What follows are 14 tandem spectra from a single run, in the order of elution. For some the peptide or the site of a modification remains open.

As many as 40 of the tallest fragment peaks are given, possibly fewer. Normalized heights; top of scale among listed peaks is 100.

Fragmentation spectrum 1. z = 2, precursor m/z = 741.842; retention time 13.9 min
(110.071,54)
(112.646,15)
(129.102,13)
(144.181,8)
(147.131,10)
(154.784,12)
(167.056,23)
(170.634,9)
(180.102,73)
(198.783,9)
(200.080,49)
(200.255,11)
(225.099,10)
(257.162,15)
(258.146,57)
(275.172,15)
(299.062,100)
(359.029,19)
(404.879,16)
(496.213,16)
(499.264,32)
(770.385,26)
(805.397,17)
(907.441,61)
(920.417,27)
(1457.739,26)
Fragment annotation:
ion	m/z
y2 +QK	275.172
y4 +SH	499.264
y7 +GVD	770.385
y8 +H	907.441
y1-H2O	129.102
y2-H2O	257.162
y2-NH3	258.146
b8-CH4SO	805.397
b9-CH4SO	920.417
immonium H	110.071
Match: LM(ox)NNSHGVDSHQK 0.90
Formula: C59H95N21O22S | Calculated monoisotopic mass: 1481.6681 Da | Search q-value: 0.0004 | Organism: Schistosoma mansoni

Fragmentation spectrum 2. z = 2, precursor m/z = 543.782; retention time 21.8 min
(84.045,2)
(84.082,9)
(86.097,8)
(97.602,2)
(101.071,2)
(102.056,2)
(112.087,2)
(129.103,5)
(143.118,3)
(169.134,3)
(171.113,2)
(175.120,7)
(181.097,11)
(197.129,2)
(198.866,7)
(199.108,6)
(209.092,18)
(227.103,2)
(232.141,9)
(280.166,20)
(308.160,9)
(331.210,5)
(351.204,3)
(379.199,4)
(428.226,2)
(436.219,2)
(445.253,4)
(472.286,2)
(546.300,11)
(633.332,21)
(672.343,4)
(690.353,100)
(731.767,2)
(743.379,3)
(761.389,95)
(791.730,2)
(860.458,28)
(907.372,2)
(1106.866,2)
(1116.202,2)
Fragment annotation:
ion	m/z
y1 +R	175.120
y2 +G	232.141
y3 +V	331.210
y4 +N	445.253
y5 +T	546.300
y6 +S	633.332
y7 +G	690.353
y8 +A	761.389
y9 +V	860.458
b2 +EP	227.103
y4-NH3	428.226
y7-H2O	672.343
y8-H2O	743.379
b2-H2O	209.092
b3-H2O	308.160
b4-H2O	379.199
b5-H2O	436.219
a1	102.056
a2	199.108
int(VA-CO)	143.118
int(PV-CO)	169.134
int(VA)	171.113
int(PV)	197.129
immonium E-H2O	84.045
immonium R-NH3	112.087
Match: EPVAGSTNVGR 0.99
Formula: C44H75N15O17 | Calculated monoisotopic mass: 1085.5465 Da | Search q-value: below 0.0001 | Organism: Schistosoma mansoni

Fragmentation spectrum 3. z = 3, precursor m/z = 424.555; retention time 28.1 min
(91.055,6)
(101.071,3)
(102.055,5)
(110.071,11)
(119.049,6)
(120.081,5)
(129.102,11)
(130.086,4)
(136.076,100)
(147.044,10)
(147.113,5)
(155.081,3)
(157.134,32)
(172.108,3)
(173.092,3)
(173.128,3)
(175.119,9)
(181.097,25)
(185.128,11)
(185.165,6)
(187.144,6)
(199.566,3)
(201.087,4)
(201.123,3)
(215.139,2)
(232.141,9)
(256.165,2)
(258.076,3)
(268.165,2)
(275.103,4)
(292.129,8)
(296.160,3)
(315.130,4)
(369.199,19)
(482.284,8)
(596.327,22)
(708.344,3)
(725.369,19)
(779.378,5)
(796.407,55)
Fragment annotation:
ion	m/z
y1 +R	175.119
y2 +G	232.141
y3 +H	369.199
y4 +L	482.284
y5 +N	596.327
y6 +E	725.369
y7 +A	796.407
b2 +YQ	292.129
y6-NH3	708.344
y7-NH3	779.378
b2-NH3	275.103
int(AI-CO)	157.134
int(AE-CO)	173.092
int(AI)	185.128
int(AE)	201.087
int(AIA)	256.165
int(AEN)	315.130
immonium Q	101.071
immonium E	102.055
immonium H	110.071
immonium Y	136.076
Match: YQAIAENLHGR 0.99
Formula: C55H86N18O17 | Calculated monoisotopic mass: 1270.6418 Da | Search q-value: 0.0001

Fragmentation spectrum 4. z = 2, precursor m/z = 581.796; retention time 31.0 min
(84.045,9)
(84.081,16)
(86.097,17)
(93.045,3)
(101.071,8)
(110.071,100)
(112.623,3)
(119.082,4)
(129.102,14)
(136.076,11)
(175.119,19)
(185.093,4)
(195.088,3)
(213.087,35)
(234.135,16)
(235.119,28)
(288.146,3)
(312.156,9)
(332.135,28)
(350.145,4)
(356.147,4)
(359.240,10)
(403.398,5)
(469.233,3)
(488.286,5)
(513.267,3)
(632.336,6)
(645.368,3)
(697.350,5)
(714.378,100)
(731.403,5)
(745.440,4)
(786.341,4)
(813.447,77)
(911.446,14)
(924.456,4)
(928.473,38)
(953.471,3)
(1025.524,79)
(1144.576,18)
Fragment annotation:
ion	m/z
y1 +R	175.119
y3 +LA	359.240
y4 +E	488.286
y6 +PE	714.378
y7 +V	813.447
y8 +D	928.473
y9 +P	1025.524
y9^2	513.267
b2 +HP	235.119
b3 +D	350.145
y6-NH3	697.350
y8-NH3	911.446
b3-H2O	332.135
b7-H2O	786.341
int(PD-CO)	185.093
int(PD)	213.087
int(PDV)	312.156
int(PEE)	356.147
int(PEEL)	469.233
immonium E-H2O	84.045
immonium L/I	86.097
immonium H	110.071
Match: HPDVPEELAR 0.99
Formula: C50H79N15O17 | Calculated monoisotopic mass: 1161.5778 Da | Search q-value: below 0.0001

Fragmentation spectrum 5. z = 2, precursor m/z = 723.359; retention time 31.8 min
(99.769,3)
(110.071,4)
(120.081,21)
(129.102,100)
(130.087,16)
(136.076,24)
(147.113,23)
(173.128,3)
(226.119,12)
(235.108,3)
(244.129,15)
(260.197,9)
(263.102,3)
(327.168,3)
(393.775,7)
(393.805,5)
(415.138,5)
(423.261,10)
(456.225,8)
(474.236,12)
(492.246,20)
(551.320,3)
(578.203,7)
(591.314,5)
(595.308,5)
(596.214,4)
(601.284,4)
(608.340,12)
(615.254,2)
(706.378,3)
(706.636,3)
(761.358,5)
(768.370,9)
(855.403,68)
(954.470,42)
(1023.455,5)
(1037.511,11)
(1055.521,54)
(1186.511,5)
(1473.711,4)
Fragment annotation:
ion	m/z
y1 +K	147.113
y2 +I	260.197
y3 +Y	423.261
y5 +GA	551.320
y6 +G	608.340
y7 +C(cam)	768.370
y8 +S	855.403
y9 +V	954.470
y10 +T	1055.521
b2 +FD	263.102
b4 +KT	492.246
b5 +V	591.314
b10	1023.455
b11 +Y	1186.511
y1-H2O	129.102
y1-NH3	130.087
y10-H2O	1037.511
b4-H2O	474.236
a2	235.108
int(DK)	244.129
immonium F	120.081
immonium Y	136.076
Match: FDKTVSC(cam)GGAYIK 0.99
Formula: C64H100N16O20S | Calculated monoisotopic mass: 1444.7021 Da | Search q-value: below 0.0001

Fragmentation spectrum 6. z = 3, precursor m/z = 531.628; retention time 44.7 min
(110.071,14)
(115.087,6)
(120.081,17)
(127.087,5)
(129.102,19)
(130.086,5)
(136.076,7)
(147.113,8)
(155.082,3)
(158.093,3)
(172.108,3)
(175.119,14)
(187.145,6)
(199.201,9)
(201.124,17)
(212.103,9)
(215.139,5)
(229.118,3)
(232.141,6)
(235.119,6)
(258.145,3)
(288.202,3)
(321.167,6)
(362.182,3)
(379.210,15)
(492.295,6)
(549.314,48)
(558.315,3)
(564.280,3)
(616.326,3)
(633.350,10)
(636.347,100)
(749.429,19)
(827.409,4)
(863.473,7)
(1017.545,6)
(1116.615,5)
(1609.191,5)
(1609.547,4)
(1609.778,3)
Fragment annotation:
ion	m/z
y1 +R	175.119
y2 +G	232.141
y3 +F	379.210
y4 +L	492.295
y5 +G	549.314
y6 +S	636.347
y7 +L	749.429
y8 +N	863.473
y10 +GP	1017.545
y11 +V	1116.615
b3 +GGP	212.103
b7	633.350
y1-NH3	158.093
y3-NH3	362.182
b6-H2O	558.315
b7-NH3	616.326
b9-NH3	827.409
int(GP-CO)	127.087
int(GP)	155.082
int(LS)	201.124
int(PH)	235.119
int(LSG)	258.145
immonium H	110.071
immonium F	120.081
Match: GGPHKVGPNLSGLFGR 0.99
Formula: C71H113N23O19 | Calculated monoisotopic mass: 1591.8583 Da | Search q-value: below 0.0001

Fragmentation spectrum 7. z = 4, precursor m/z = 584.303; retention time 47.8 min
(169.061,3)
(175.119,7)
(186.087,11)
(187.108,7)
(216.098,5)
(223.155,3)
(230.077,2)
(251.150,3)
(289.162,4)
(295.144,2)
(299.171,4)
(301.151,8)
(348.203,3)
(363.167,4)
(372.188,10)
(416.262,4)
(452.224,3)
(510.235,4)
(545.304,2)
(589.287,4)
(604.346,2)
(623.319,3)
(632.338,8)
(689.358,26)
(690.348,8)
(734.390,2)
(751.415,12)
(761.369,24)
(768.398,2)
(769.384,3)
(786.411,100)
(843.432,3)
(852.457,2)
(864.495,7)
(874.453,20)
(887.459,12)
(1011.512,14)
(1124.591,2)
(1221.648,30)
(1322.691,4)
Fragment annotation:
ion	m/z
y1 +R	175.119
y2 +N	289.162
y3 +Y	452.224
y4 +H	589.287
y4^2	295.144
y6 +AT	761.369
y7 +I	874.453
y8 +H	1011.512
y9 +L	1124.591
y10 +P	1221.648
y11 +T	1322.691
b2 +SV	187.108
b3 +N	301.151
b4 +A	372.188
int(NAI)	299.171
int(PLH)	348.203
Match: SVNAIGQNDLTPLHIATHYNR 0.99
Formula: C101H160N32O32 | Calculated monoisotopic mass: 2333.1876 Da | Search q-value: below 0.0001

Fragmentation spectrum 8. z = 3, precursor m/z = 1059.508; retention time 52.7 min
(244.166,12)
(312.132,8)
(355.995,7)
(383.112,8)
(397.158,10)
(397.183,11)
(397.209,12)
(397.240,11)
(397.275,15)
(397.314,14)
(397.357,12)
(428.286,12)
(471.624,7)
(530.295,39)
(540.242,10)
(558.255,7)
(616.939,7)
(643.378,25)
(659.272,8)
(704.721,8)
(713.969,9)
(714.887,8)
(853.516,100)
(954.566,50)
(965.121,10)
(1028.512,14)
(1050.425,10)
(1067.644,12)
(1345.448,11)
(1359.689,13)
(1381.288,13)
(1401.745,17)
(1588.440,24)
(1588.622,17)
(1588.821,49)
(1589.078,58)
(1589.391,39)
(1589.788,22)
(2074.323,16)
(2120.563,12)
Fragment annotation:
ion	m/z
y2 +PK	244.166
y5 +SQA	530.295
y6 +I	643.378
y8 +PI	853.516
y9 +T	954.566
y10 +I	1067.644
y13 +SC(cam)S	1401.745
b5	558.255
b5-H2O	540.242
Match: ENSQVLNTTTGANSDDQSC(cam)SITPIISQAPK 0.90
Formula: C129H214N38O53S | Calculated monoisotopic mass: 3175.4939 Da | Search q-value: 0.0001 | Organism: Schistosoma mansoni

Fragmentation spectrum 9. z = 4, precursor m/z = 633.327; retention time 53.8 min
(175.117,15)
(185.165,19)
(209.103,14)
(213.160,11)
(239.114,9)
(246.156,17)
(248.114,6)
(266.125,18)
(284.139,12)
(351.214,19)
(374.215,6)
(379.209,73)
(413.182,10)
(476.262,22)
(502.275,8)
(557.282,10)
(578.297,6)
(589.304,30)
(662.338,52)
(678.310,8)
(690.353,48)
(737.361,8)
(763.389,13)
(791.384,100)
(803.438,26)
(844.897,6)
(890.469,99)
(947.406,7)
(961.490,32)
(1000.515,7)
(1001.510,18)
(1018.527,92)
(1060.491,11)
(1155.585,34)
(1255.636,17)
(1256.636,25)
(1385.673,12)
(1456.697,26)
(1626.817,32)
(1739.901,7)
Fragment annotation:
ion	m/z
y1 +R	175.117
y2 +A	246.156
y3 +Q	374.215
y4 +Q	502.275
y5 +S	589.304
y6 +T	690.353
y7 +L	803.438
y8 +S	890.469
y9 +Q	1018.527
y10 +H	1155.585
y10^2	578.297
y11 +T	1256.636
y12 +E	1385.673
y15 +GIA	1626.817
y16 +L	1739.901
b2 +HA	209.103
b3 +G	266.125
b4 +L	379.209
b5 +P	476.262
b6 +W	662.338
b7 +E	791.384
b9 +LG	961.490
y9-H2O	1000.515
y9-NH3	1001.510
b3-H2O	248.114
a4	351.214
a7	763.389
int(TH)	239.114
int(PW)	284.139
int(PWE)	413.182
Match: HAGLPWELGIAETHQSLTSQQAR 0.99
Formula: C110H172N34O35 | Calculated monoisotopic mass: 2529.2724 Da | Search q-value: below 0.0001

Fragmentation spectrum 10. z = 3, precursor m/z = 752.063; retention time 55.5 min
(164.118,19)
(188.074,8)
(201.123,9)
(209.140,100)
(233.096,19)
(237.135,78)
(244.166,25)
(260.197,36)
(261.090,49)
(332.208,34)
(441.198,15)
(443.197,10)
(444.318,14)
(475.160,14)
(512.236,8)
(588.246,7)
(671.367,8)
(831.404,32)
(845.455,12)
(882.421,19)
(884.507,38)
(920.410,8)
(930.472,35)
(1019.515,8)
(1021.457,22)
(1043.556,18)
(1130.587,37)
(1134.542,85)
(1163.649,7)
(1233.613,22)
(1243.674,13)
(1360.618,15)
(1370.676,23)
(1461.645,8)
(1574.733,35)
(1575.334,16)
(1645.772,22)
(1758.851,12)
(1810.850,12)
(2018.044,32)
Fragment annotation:
ion	m/z
y2 +LK	260.197
y4 +AI	444.318
y8	884.507
y18	2018.044
b2 +HV	237.135
b12	1370.676
b16	1810.850
b3-H2O	332.208
a2	209.140
int(DPEV)	441.198
int(PEVDA)	512.236
Match: HVLTGYGERLEDPEVDAILK 0.60

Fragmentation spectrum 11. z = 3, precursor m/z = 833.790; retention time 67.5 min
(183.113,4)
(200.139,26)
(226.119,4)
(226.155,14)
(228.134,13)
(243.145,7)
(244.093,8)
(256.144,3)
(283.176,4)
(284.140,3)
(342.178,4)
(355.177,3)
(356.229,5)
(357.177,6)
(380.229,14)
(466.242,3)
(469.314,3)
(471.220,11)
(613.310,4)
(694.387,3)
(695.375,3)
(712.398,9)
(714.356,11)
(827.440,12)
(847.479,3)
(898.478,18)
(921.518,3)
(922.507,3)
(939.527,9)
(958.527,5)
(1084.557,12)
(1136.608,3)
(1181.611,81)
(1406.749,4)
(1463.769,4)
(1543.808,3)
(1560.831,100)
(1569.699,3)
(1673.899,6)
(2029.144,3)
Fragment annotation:
ion	m/z
y4	466.242
y5 +F	613.310
y6 +T	714.356
y7 +L	827.440
y8 +A	898.478
y9 +W	1084.557
y10 +P	1181.611
y12 +PK	1406.749
y13 +G	1463.769
y14 +P	1560.831
y17^2 +NKI	958.527
y18 +I	2029.144
y20^2 +NE	1136.608
b2 +NL	228.134
b3 +N	342.178
b4 +E	471.220
b8	939.527
y12-NH3^2	695.375
y14-NH3	1543.808
b8-H2O	921.518
b8-NH3	922.507
a2	200.139
int(PK)	226.155
int(NK)	243.145
int(NE)	244.093
int(PW-CO)	256.144
int(GPK)	283.176
int(PW)	284.140
int(PWA)	355.177
int(INK)	356.229
int(LNE)	357.177
int(PGPK)	380.229
int(INKI)	469.314
Match: NLNEINKIPGPKPWALTFSFGR 0.98
Formula: C117H179N31O30 | Calculated monoisotopic mass: 2498.3434 Da | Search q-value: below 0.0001 | Organism: Schistosoma mansoni

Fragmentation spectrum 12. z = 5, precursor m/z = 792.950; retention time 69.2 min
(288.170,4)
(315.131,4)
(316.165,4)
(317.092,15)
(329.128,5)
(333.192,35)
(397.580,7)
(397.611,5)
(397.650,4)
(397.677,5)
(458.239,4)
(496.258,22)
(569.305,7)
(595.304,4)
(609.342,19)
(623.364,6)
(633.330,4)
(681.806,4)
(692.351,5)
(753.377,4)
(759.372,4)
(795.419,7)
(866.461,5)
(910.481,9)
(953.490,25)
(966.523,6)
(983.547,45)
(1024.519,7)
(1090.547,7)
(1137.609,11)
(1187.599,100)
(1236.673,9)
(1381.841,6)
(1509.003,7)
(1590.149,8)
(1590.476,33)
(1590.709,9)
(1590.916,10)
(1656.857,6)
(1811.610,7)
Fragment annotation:
ion	m/z
y2 +WK	333.192
y3 +Y	496.258
y4 +L	609.342
y5 +W	795.419
y6 +A	866.461
y7 +S	953.490
y8 +H	1090.547
y9 +P	1187.599
b5	623.364
b8 +SAE	910.481
b9 +N	1024.519
b10 +L	1137.609
b10^2	569.305
b11 +V	1236.673
y2-NH3	316.165
int(AEN)	315.131
int(SAWL)	458.239
int(PHSAWL)	692.351
Match: HKPFLSAENLVSC(cam)C(cam)SSC(cam)GM(ox)GC(cam)NGGFPHSAWLYWK 0.90
Formula: C173H250N48O50S5 | Calculated monoisotopic mass: 3959.7099 Da | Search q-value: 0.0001 | Organism: Schistosoma mansoni

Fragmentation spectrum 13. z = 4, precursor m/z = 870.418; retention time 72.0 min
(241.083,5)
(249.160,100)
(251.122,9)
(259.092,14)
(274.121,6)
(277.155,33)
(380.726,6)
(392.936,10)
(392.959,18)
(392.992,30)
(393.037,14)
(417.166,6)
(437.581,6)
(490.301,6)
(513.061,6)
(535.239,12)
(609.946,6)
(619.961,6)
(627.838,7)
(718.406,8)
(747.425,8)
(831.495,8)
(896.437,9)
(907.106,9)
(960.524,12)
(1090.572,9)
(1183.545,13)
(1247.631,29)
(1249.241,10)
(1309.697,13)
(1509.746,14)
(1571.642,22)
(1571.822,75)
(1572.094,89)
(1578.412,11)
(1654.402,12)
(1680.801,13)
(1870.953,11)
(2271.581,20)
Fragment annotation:
ion	m/z
y5	718.406
y6 +I	831.495
y7 +E	960.524
y10 +SAE	1247.631
y14	1680.801
y15^3 +M(ox)	609.946
b2 +YL	277.155
b4 +EE	535.239
b9	1183.545
a2	249.160
Match: YLEEEYIKDLLQNM(ox)GDNFSAEEIRQTWK 0.90
Formula: C154H232N38O52S | Calculated monoisotopic mass: 3477.6399 Da | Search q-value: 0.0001 | Organism: Schistosoma mansoni

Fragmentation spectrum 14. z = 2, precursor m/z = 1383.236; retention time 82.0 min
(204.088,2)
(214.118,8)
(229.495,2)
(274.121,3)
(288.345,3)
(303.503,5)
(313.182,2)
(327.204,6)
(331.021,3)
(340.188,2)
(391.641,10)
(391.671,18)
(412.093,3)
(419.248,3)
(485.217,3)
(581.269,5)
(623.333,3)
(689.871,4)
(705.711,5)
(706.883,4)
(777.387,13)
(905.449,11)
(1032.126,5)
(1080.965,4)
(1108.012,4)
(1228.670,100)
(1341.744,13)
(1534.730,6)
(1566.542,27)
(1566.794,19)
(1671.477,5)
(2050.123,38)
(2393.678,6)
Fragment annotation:
ion	m/z
y5	581.269
y7 +PV	777.387
y8 +Q	905.449
y11 +PLI	1228.670
y12 +I	1341.744
y19	2050.123
b2 +NV	214.118
b3 +I	327.204
int(IC(cam))	274.121
int(PEL)	340.188
Match: NVIC(cam)AGTPELANALIPLIQPVGYARD 0.90
Formula: C123H201N33O37S | Calculated monoisotopic mass: 2764.4582 Da | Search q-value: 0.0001 | Organism: Schistosoma mansoni

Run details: The sample was taken from Schistosoma mansoni. Sample details: material: esophageal fragment; time: adult, 45 days after mouse infection. Peptides were produced with trypsin as the protease.